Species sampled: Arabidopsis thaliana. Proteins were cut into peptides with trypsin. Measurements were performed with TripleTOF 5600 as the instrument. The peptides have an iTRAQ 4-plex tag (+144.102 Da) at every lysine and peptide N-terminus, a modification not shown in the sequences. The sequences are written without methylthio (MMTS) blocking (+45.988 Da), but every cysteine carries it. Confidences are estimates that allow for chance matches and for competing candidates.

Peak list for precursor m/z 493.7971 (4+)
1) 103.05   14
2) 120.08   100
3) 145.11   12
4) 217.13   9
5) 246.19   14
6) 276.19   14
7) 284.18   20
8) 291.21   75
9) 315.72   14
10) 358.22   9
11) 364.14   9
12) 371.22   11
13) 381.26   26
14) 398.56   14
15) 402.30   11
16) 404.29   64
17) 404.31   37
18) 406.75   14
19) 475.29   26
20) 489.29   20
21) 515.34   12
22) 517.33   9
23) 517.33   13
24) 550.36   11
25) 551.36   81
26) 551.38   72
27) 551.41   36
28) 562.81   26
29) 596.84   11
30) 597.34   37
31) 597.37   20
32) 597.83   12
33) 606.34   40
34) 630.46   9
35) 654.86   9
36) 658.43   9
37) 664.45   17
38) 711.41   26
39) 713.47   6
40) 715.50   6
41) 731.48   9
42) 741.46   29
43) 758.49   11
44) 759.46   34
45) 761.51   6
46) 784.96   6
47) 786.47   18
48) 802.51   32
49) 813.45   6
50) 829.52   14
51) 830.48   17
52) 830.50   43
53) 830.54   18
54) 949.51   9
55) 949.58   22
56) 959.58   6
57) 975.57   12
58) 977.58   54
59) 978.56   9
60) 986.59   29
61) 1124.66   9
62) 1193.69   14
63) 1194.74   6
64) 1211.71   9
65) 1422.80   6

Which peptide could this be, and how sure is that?
RPFLTAFFSPIFLK (prob. 99%)

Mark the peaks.
y1 at 291.21 | y2 at 404.29 | y3 at 551.36 | y3++ at 276.19 | y4 at 664.45 | y5 at 761.51 | b4 at 658.43 | b5 at 759.46 | b6 at 830.50 | b7 at 977.58 | b7++ at 489.29 | b8 at 1124.66 | b8++ at 562.81 | b9++ at 606.34 | b10++ at 654.86 | b11++ at 711.41 | b12++ at 784.96 | y6-H2O at 830.54 | b5-H2O at 741.46 | b5-H2O++ at 371.22 | b6-H2O++ at 406.75 | b7-H2O at 959.58 | b9-H2O++ at 597.34 | b9-NH3++ at 597.83 | a3 at 517.33 | a7 at 949.58 | precursor++ at 986.59

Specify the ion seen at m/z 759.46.
At m/z 759.46 the ion is b5, which denotes the first 5 residues (RPFLT), charge 1+.